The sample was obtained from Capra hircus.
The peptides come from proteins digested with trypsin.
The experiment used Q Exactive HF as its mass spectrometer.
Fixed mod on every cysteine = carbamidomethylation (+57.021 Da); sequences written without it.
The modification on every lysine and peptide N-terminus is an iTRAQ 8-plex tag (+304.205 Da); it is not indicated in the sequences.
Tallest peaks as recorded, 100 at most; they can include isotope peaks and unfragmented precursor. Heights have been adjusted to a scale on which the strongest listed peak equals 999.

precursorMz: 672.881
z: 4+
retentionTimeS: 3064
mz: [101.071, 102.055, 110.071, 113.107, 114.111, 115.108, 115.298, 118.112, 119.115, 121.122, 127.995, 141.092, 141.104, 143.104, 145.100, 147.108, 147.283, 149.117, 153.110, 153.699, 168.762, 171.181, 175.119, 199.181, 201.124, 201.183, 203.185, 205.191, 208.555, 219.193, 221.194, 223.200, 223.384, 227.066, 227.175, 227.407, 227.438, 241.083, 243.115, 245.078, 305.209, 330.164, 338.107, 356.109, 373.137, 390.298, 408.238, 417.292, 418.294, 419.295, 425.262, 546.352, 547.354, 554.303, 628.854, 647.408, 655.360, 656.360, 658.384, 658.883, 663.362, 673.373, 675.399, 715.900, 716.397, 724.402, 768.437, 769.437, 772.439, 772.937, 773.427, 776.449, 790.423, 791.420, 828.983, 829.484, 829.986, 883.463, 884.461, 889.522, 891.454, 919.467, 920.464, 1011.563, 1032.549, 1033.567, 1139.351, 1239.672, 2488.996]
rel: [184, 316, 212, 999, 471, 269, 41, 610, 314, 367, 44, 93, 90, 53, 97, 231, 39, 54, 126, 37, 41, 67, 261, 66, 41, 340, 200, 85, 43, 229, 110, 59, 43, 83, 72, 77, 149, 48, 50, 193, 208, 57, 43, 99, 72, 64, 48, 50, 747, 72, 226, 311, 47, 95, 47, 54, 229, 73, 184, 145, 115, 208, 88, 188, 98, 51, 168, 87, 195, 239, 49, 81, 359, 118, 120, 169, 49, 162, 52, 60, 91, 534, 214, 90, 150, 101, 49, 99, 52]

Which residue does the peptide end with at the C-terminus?
Arginine, i.e. R.

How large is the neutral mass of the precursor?
In daltons, 2687.495, from (m/z − 1.00728) × 4.

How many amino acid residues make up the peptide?
A total of 17 residues.

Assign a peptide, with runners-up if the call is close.
1. IQEDEILLDKN[+0.9840]ITEHIR [0.99]

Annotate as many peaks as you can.
101.071 imm(Q); 102.055 imm(E); 110.071 imm(H); 113.107 reporter ion; 114.111 reporter ion; 115.108 reporter ion; 118.112 reporter ion; 119.115 reporter ion; 121.122 reporter ion; 175.119 y1; 199.181 int(IL-CO); 227.066 int(ED-H2O); 227.175 int(IL); 245.078 int(ED); 330.164 int(N[+0.9840]IT); 373.137 int(QED); 390.298 a1; 408.238 y3-NH3; 418.294 b1; 419.295 b1 isotope; 425.262 y3; 546.352 b2; 547.354 b2 isotope; 554.303 y4; 647.408 a3; 655.360 y5; 656.360 y5 isotope; 658.384 y8²⁺; 658.883 y8²⁺ isotope; 663.362 int(DKN[+0.9840]); 675.399 b3; 715.900 y9²⁺; 716.397 y9²⁺ isotope; 768.437 y6; 769.437 y6 isotope; 772.439 y10²⁺; 772.937 y10²⁺ isotope; 776.449 int(LDKN[+0.9840]); 790.423 b4; 791.420 b4 isotope; 828.983 y11²⁺; 829.484 y11²⁺ isotope; 829.986 y11²⁺ 2nd isotope; 883.463 y7; 884.461 y7 isotope; 919.467 b5; 920.464 b5 isotope; 1032.549 b6

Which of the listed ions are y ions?
y1, y3, y4, y5, y6, y7, y8, y9, y10 and y11.

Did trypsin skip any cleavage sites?
Number missed: 1, directly after K10.